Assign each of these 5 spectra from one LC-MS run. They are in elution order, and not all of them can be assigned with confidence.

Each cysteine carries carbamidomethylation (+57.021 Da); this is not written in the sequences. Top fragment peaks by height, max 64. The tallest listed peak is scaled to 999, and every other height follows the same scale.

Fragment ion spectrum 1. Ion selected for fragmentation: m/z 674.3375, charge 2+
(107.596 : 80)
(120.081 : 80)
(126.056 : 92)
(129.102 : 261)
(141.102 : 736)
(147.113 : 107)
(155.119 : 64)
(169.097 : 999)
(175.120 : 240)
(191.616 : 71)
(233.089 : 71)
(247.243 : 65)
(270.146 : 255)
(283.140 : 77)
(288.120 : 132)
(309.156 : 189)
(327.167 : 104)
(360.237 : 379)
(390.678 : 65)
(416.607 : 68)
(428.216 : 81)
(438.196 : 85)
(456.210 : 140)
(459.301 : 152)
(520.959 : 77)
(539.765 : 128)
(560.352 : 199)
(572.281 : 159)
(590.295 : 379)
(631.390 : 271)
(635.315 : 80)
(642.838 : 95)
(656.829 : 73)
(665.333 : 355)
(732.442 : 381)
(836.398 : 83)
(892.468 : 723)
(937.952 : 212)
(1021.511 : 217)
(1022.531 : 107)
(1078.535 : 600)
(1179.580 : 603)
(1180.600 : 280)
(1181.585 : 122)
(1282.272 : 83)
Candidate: [+26.0157]-AATGECTATVGKR
Confidence: 85%
Not ruled out: none of these - 15%
Monoisotopic mass: 1346.6612 Da | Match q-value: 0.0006 | Organism: Homo sapiens
Matched peaks: 141.10 [a2], 169.10 [b2], 175.12 [y1], 270.15 [b3], 288.12 [internal TGE], 309.16 [b4-H2O], 327.17 [b4], 360.24 [y3], 428.22 [a5], 438.20 [b5-H2O], 456.21 [b5], 459.30 [y4], 539.77 [y10++], 560.35 [y5], 590.30 [y11++], 631.39 [y6], 665.33 [prec-H2O++], 732.44 [y7], 892.47 [y8], 1021.51 [y9], 1078.54 [y10], 1179.58 [y11]

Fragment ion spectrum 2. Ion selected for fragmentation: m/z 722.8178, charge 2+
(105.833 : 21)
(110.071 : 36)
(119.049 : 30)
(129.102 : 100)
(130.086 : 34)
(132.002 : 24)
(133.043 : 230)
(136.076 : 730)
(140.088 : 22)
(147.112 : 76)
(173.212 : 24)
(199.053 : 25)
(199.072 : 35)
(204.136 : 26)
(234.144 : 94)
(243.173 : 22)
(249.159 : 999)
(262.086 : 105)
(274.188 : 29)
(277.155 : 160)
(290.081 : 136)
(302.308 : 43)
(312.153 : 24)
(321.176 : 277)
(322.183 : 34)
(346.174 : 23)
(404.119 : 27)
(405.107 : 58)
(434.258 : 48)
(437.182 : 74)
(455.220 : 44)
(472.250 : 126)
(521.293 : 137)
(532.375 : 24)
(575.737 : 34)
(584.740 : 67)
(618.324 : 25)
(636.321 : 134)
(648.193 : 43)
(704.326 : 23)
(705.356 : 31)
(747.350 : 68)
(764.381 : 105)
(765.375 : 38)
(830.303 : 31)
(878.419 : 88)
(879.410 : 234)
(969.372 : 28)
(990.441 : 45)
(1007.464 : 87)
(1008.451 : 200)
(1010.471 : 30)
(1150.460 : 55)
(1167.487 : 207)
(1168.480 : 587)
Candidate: YICEN[+0.9840]QDSISSK
Confidence: 95%
Elemental formula: C59H93N15O25S | Monoisotopic mass: 1443.6188 Da | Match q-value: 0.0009 | Organism: Homo sapiens
Matched peaks: 129.10 [y1-H2O], 130.09 [y1-NH3], 133.04 [immonium C(cam)], 136.08 [immonium Y], 147.11 [y1], 234.14 [y2], 249.16 [a2], 262.09 [internal CE-CO], 277.16 [b2], 290.08 [internal CE], 321.18 [y3], 405.11 [internal CEN[+0.9840]], 434.26 [y4], 437.18 [b3], 521.29 [y5], 575.74 [y10-H2O++], 584.74 [y10++], 636.32 [y6], 747.35 [y7-NH3], 764.38 [y7], 879.41 [y8], 990.44 [y9-H2O], 1008.45 [y9], 1150.46 [y10-H2O], 1168.48 [y10]

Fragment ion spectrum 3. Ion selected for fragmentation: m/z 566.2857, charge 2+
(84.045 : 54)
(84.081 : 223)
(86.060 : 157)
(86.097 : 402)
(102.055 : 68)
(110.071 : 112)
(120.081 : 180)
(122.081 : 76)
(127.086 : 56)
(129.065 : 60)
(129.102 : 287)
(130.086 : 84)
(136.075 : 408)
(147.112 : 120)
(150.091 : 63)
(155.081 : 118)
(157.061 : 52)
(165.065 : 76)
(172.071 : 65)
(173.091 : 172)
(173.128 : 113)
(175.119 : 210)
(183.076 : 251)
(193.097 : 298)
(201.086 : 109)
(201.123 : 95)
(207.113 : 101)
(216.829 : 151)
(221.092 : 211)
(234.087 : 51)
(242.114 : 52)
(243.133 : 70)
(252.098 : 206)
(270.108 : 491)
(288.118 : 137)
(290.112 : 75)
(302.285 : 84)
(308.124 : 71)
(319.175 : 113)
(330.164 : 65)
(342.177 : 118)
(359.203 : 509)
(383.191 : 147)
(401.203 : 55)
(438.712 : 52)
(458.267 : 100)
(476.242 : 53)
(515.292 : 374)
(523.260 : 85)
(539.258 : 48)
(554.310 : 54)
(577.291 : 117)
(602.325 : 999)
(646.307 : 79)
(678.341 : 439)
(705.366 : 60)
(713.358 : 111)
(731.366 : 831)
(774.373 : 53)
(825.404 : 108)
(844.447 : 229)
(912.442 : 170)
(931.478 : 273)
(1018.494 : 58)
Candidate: [+42.0106]-ASSLESGVPSR
Confidence: 90%
Elemental formula: C46H78N14O19 | Monoisotopic mass: 1130.5568 Da | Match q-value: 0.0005
Matched peaks: 84.05 [immonium E-H2O], 86.06 [a1], 86.10 [immonium L/I], 102.06 [immonium E], 173.09 [a2], 173.13 [internal SL-CO], 175.12 [y1], 183.08 [b2-H2O], 201.09 [b2], 201.12 [internal SL], 243.13 [internal LE], 270.11 [b3-H2O], 288.12 [b3], 330.16 [internal SLE], 342.18 [y3-NH3], 359.20 [y3], 383.19 [b4-H2O], 401.20 [b4], 458.27 [y4], 515.29 [y5], 602.33 [y6], 713.36 [y7-H2O], 731.37 [y7], 844.45 [y8], 931.48 [y9]

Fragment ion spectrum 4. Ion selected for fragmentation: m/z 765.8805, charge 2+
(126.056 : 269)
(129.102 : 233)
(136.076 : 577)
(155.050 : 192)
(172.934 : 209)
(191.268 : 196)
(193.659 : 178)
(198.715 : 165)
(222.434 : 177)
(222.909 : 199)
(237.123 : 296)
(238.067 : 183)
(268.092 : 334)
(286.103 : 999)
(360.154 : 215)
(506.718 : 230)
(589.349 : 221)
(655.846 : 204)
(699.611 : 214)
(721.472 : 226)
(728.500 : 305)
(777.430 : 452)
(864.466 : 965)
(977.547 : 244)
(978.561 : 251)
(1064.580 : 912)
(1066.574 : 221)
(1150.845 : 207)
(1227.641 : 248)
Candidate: DSTYSLSSTLTLS[+27.9949]K
Confidence: 20%
Not ruled out: DSTYSLSSTLT[+27.9949]LSK - 10%; none of these - 70%
The doubt is over which residue is modified.
Matched peaks (first sequence): 129.10 [y1-H2O], 136.08 [immonium Y], 286.10 [b3-H2O], 589.35 [y5], 655.85 [y12-H2O++], 777.43 [y7], 864.47 [y8], 977.55 [y9], 1064.58 [y10], 1227.64 [y11]

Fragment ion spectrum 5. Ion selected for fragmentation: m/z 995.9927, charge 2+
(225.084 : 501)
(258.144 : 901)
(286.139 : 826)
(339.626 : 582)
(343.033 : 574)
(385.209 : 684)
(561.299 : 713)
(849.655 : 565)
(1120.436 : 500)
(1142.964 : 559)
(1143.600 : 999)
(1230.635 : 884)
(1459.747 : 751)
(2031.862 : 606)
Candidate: GDIVM[+15.9949]TQSPDSLAVSLGER
Confidence: 90%
Elemental formula: C82H139N23O32S | Monoisotopic mass: 1989.9677 Da | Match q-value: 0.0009 | Organism: Homo sapiens | Termini: one end was not made by the enzyme
Matched peaks: 258.14 [a3], 286.14 [b3], 385.21 [b4], 561.30 [y5], 1143.60 [y11], 1230.64 [y12], 1459.75 [y14]

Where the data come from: The origin of the sample is Homo sapiens. Wound fluid proteins separated by gel; gel regions excised, reduced, alkylated, in-gel trypsin digested; retention time peptide standards spiked; nano-LC with trap column, 90 min gradient; Q Exactive HF data-dependent acquisition, label-free. Sample details: material: wound fluid; clinical group: fingertip amputation wound; treatment: silicone finger cap. The peptides result from digestion with trypsin. The spectra were recorded on Q Exactive HF.